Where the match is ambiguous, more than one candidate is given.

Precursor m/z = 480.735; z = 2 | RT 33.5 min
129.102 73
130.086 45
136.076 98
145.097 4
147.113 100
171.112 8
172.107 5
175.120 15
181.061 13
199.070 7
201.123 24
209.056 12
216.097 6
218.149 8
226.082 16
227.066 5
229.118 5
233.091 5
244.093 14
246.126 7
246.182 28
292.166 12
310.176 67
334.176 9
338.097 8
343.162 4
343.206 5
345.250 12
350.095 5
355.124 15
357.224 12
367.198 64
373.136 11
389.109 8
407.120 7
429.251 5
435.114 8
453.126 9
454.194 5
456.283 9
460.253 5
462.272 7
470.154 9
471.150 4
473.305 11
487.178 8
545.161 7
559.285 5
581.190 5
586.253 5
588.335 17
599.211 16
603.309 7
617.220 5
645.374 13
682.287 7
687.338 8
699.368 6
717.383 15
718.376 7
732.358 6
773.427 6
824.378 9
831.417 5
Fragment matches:
129.102 → y1-H2O
130.086 → y1-NH3
147.113 → y1
216.097 → a2
226.082 → b2-H2O
227.066 → b2-NH3
244.093 → b2
246.182 → y2
343.162 → int. DQV
345.250 → y3
355.124 → b3-H2O
373.136 → b3
456.283 → y4-NH3
470.154 → b4-H2O
473.305 → y4
487.178 → int. NEDQ
588.335 → y5
699.368 → y6-H2O
717.383 → y6
831.417 → y7
Matches: {"ENEDQVVK": "99%"}
Elemental formula: C39H65N11O17
Share of listed intensity explained: 43%
Bonds covered: 7 of 7
Protein: 2-hydroxyacyl-CoA lyase 2 (ILVBL, A1L0T0)
Organism: Homo sapiens
Measured neutral mass: 959.455 Da
Residues the ladder does not order: none

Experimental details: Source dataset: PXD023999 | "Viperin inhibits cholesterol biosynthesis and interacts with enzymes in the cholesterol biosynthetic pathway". Taxonomy: Homo sapiens. Sample details: strain: HEK293T; material: cells; genotype: 3x-FLAG-viperin overexpression; treatment: anti-FLAG pull-down; extract: anti-FLAG immunoprecipitation. The protease here was trypsin. Acquisition details: instrument Orbitrap Fusion, fragmentation HCD.